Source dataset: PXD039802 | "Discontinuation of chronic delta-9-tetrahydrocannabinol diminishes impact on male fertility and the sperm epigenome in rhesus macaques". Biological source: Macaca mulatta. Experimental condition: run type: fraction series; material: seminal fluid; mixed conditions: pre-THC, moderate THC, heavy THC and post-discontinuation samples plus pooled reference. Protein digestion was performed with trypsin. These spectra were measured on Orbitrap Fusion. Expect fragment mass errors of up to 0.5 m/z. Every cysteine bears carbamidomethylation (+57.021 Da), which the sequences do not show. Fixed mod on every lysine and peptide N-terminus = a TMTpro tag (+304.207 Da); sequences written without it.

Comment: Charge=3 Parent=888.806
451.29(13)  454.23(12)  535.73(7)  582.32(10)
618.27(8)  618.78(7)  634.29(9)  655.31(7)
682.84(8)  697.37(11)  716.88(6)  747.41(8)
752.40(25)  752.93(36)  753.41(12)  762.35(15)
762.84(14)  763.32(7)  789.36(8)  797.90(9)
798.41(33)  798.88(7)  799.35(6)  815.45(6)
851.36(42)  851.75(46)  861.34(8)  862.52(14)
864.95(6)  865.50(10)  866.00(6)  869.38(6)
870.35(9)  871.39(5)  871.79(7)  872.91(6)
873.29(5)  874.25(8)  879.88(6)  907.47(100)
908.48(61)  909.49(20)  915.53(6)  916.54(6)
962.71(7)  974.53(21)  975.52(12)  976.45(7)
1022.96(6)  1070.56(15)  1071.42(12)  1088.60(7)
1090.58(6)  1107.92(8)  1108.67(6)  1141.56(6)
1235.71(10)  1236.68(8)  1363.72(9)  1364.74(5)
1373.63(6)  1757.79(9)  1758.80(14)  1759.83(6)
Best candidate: DTILNINFQCAYPLDMK
How sure: 99%
PTMs: only the fixed ones
What each peak is:
* 451.29 = y1
* 454.23 = y5²⁺
* 535.73 = y6²⁺
* 582.32 = y2
* 618.27 = b8²⁺
* 634.29 = b3
* 682.84 = b9²⁺
* 697.37 = y3
* 747.41 = b4
* 762.35 = b10²⁺
* 789.36 = y10²⁺ or b11-H2O²⁺
* 798.41 = b11²⁺
* 861.34 = b5
* 870.35 = b12-H2O²⁺
* 879.88 = b12²⁺
* 907.47 = y5
* 908.48 = y5 iso1
* 974.53 = b6
* 975.52 = b6 iso1
* 1070.56 = y6
* 1071.42 = y6 iso1
* 1088.60 = b7
* 1141.56 = y7
* 1235.71 = b8
* 1236.68 = b8 iso1
* 1363.72 = b9
* 1364.74 = b9 iso1
* 1757.79 = b12